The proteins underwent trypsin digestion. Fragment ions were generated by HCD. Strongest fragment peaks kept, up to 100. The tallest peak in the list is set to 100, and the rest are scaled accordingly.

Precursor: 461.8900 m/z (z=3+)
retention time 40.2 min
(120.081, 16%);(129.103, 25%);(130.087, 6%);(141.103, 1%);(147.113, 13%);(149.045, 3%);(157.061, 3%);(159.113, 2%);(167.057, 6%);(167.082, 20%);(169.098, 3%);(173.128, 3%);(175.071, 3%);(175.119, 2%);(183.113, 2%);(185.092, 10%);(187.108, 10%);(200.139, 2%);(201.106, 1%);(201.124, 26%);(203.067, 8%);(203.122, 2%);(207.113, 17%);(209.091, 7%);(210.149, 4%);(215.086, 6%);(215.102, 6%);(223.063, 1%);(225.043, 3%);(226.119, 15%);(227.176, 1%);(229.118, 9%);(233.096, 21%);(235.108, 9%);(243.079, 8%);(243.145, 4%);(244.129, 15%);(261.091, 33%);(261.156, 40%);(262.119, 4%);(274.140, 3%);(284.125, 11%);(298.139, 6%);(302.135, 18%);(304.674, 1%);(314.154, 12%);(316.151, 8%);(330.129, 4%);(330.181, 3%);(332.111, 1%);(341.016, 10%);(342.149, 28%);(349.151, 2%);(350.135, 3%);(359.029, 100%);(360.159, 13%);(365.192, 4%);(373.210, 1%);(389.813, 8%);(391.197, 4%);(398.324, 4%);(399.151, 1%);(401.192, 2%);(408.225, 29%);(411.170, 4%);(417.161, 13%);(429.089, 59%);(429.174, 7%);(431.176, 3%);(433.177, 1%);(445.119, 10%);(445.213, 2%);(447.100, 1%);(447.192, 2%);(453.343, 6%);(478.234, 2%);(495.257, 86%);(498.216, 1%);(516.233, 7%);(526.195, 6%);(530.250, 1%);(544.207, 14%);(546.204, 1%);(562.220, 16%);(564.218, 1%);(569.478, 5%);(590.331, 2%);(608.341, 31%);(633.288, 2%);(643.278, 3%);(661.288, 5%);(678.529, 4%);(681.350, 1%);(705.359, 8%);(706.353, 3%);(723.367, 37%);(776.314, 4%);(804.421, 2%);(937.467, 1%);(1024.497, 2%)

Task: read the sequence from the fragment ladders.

A precursor at m/z 461.8900 with charge 3+ means a neutral mass of 1382.648 Da.

For the y series, read from the C-terminus and start from water plus a proton (19.018):
y1 147.113: +128.095 = K
y2 261.156: +114.043 = N
y3 408.225: +147.069 = F
y4 495.257: +87.032 = S
y5 608.341: +113.084 = L/I
y6 723.367: +115.026 = D
y8 937.467: +214.100 = a gap that may be D + V (this step gives no order)
y9 1024.497: +87.030 = S
Delta mass, final y ion to intact peptide (MH+): 359.16 = a stretch of undetermined residues

b series, read from the N-terminus, starting from a proton (1.007):
b2 261.091: +260.084 = a gap that may be E + M (this step gives no order)
b3 360.159: +99.068 = V
b4 447.192: +87.033 = S
b5 562.220: +115.028 = D
b6 661.288: +99.068 = V
b7 776.314: +115.026 = D

These steps get as far as <gap 260.084>VSDVDLSFNK, leaving the gaps open. Leu and Ile weigh the same, so both are written L.

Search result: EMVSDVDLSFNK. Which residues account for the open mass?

- EM: calculated 260.083, observed 260.084
Whole peptide: calculated 1382.639 Da, measured 1382.648.

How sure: 90%
Labelled peaks: 147.113 y1 | 261.156 y2 | 408.225 y3 | 495.257 y4 | 608.341 y5 | 304.674 y5++ | 723.367 y6 | 937.467 y8 | 1024.497 y9 | 261.091 b2 | 360.159 b3 | 447.192 b4 | 562.220 b5 | 661.288 b6 | 776.314 b7 | 129.103 y1-H2O | 130.087 y1-NH3 | 243.145 y2-H2O | 244.129 y2-NH3 | 391.197 y3-NH3 | 478.234 y4-NH3 | 590.331 y5-H2O | 705.359 y6-H2O | 804.421 y7-H2O | 243.079 b2-H2O | 342.149 b3-H2O | 544.207 b5-H2O | 643.278 b6-H2O | 233.096 a2 | 633.288 a6 | 159.113 internal VS-CO | 169.098 internal VS-H2O | 173.128 internal LS-CO | 175.071 internal SD-CO | 183.113 internal LS-H2O | 187.108 internal VS | 201.124 internal LS | 203.067 internal SD | 207.113 internal SF-CO | 215.102 internal DV | 229.118 internal DL | 235.108 internal SF | 262.119 internal FN | 284.125 internal VSD-H2O | 298.139 internal DLS-H2O | 302.135 internal VSD | 316.151 internal DLS | 330.129 internal DVD | 349.151 internal SFN | 417.161 internal SDVD | 433.177 internal MVSD | 120.081 immonium F